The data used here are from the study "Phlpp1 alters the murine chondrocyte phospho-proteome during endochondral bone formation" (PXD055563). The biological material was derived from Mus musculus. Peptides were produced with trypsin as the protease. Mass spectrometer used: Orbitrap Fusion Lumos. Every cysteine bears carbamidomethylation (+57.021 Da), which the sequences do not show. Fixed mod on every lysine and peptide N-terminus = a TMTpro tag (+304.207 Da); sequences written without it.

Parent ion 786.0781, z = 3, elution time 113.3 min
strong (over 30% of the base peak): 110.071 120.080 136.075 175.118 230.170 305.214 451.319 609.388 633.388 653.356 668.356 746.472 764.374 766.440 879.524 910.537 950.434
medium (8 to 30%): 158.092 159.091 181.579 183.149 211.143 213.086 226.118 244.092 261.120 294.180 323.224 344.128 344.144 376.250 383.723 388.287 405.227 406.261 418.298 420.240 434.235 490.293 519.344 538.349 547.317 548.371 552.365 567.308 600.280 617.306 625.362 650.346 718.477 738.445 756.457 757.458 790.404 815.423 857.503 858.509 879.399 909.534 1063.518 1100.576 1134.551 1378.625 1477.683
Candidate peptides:
- ANYLIVEDAICNELGTTR [very high]
Modified residues: only the fixed ones; Chemical formula: C95[13C]7H167N25[15N]2O34S; Share of listed intensity explained: 37%; Backbone bonds with an ion: 13 of 17; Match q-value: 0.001; Protein's organism: Mus musculus; Observed mass: 2355.212 Da; Residues the ladder does not order: E7-D8, N12-E13, G15-T17
Peak identities:
766.440 → b4
653.356 → b3
136.075 → immonium Y
950.434 → y8
305.214 → tag ion
879.524 → b5
175.118 → y1
1063.518 → y9
376.250 → b1
490.293 → b2
434.235 → y4
547.317 → y5
738.445 → a4
790.404 → y7
1378.625 → y12
158.092 → y1-NH3
1134.551 → y10
344.144 → internal VED
1477.683 → y13
625.362 → a3
Probable co-eluting peptide: TINLYPLTNYTFGTK/3 at m/z 785.45, with y1 451.319, b2 519.344, y2 552.365, y3 609.388, b3 633.388, b4 746.472, y4 756.457, y5 857.503, b5 909.534